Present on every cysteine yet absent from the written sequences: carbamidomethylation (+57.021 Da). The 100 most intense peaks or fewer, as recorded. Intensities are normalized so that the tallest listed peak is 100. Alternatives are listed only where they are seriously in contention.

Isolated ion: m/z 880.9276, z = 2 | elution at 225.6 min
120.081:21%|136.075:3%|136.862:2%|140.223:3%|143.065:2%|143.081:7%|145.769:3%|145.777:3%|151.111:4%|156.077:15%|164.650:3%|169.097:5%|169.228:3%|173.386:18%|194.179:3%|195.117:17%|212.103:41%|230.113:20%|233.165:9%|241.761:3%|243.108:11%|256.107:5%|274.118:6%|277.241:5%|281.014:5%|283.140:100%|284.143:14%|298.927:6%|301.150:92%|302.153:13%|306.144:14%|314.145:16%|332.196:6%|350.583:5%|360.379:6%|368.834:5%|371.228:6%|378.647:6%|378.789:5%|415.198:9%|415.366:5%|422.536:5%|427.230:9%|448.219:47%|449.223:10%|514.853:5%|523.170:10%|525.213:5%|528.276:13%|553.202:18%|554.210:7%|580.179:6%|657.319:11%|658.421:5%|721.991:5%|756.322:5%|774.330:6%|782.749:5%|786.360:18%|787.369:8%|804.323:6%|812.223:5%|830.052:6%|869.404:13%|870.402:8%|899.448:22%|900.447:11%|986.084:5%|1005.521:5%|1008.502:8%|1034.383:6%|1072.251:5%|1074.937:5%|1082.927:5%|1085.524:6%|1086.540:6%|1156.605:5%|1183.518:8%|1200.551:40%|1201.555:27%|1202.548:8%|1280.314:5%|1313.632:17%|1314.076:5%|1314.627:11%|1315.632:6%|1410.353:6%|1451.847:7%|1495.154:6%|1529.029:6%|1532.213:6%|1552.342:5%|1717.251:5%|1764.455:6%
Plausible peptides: {"[+43.0058]-VSAFIDWIEETIASH": "fairly high, 90%"}
Modifications: carbamylation on the N-terminus; Monoisotopic mass: 1759.8417 Da; Explained intensity: 62%; Order taken from the database: none
Explained peaks: 283.140 is b3-H2O; 301.150 is b3; 448.219 is b4; 212.103 is b2-H2O; 1200.551 is y10; 1201.555 is y10 iso1; 899.448 is y8; 120.081 is imm. F; 230.113 is b2; 786.360 is y7; 1313.632 is y11; 314.145 is y3; 156.077 is y1; 284.143 is b3-H2O iso1; 306.144 is internal SAF; 528.276 is y5; 302.153 is b3 iso1; 1314.627 is y11 iso1; 900.447 is y8 iso1; 243.108 is y2; 657.319 is y6; 449.223 is b4 iso1; 427.230 is y4; 415.198 is internal IDW; 787.369 is y7 iso1; 143.081 is b1; 1085.524 is y9; 1315.632 is y11 iso2; 332.196 is internal AFI

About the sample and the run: Sample conditions: organism: human gut microbiota; material: fecal microbes (stool). Digested with trypsin. The mass spectrometer used was Orbitrap Fusion, with HCD as the fragmentation method.